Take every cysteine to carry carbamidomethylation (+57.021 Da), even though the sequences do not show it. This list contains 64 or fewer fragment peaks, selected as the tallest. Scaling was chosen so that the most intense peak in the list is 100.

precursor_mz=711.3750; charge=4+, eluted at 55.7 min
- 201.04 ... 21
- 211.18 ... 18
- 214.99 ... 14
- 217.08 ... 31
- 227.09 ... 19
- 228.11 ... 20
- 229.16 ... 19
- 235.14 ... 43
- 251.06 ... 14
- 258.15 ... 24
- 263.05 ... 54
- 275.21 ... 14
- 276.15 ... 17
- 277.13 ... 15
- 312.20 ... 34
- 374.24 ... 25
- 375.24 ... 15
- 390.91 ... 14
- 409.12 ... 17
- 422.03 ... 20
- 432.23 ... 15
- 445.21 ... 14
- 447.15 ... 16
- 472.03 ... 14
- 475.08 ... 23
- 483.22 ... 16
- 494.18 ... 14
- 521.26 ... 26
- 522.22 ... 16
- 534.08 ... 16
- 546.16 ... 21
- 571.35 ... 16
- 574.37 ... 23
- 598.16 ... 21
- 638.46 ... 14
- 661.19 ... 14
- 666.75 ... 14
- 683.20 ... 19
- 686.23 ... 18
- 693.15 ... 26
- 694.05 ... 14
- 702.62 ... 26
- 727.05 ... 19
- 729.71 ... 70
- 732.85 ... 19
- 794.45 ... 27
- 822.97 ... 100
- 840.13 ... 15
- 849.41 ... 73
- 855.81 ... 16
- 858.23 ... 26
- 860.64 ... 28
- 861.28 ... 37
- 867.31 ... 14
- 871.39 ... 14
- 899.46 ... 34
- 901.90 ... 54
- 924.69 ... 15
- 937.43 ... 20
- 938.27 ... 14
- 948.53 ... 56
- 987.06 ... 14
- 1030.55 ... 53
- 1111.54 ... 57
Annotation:
- y2 +QK, 275.21
- y4 +VF, 521.26
- y12++, 729.71
- y15++ +AGE, 858.23
- y16++ +S, 901.90
- y24+++, 861.28
- b2 +FD, 263.05
- b5 +LSA, 534.08
- b8 +LHS, 871.39
- b9++ +A, 472.03
- b17++, 855.81
- y2-NH3, 258.15
- b4-H2O, 445.21
- a2, 235.14
- b15-H2O++ or y20+++, 732.85
- y25+++ or b25+++, 899.46
Proposed peptides:
1) FDLSALHSAVSAGEPLNREVIDVFQK - 99%
Mods: none
Chemical formula: C127H200N34O40
Monoisotopic mass: 2841.4661 Da
Error: +1.7 ppm
Source protein: Uncharacterized acyl--CoA ligase YtcI (ytcI, C0SPB0)
Location: 284-309

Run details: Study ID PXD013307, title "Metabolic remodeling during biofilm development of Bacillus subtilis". Species of origin: Bacillus subtilis subsp. subtilis NCIB 3610 = ATCC 6051 = DSM 10. Sample details: strain: NCIB 3610; material: pellicle biofilm cells; time: 32 h. The protease here was trypsin. Fragmentation by HCD. Expect fragment mass errors of up to 0.5 m/z.